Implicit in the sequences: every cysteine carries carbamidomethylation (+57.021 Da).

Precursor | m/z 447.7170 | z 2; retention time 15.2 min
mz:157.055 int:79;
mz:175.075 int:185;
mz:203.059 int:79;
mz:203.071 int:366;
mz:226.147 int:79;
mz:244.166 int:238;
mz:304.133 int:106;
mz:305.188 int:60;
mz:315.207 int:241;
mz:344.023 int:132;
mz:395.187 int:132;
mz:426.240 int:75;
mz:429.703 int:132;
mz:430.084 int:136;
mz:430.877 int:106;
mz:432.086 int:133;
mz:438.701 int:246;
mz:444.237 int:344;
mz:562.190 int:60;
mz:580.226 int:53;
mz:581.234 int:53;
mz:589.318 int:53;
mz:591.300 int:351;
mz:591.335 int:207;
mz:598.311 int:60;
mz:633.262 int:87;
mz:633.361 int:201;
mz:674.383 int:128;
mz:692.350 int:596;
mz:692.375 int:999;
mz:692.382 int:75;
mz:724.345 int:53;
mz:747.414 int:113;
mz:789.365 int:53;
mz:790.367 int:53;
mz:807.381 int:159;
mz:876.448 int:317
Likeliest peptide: SDTFEAPK
Assignment confidence: 0.99
Mods: none | Calculated mass: 893.4131 Da | Matched intensity: 49% | Bond coverage: 6 of 7 | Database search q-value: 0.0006 | Residues the ladder does not order: P7-K8
Assigned peaks:
a2: 175.075
b2: 203.071
y2: 244.166
y3: 315.207
y7-H2O++: 395.187
y4-H2O: 426.240
precursor-H2O++: 438.701
y4: 444.237
b5: 580.226
y5: 591.300
b6-H2O: 633.262
y6: 692.350
y7-H2O: 789.365
y7-NH3: 790.367
y7: 807.381

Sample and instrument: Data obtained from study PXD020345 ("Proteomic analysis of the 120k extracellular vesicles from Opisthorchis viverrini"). The sample analysed here came from Opisthorchis viverrini. Sample conditions: material: 120k extracellular vesicles from adult worm excretory/secretory products; medium: RPMI 1640 with 1% glucose; extract: intravesicular cargo proteins (sonication release); fraction: gel slice 4. Cleaved with trypsin. The data come from TripleTOF 6600.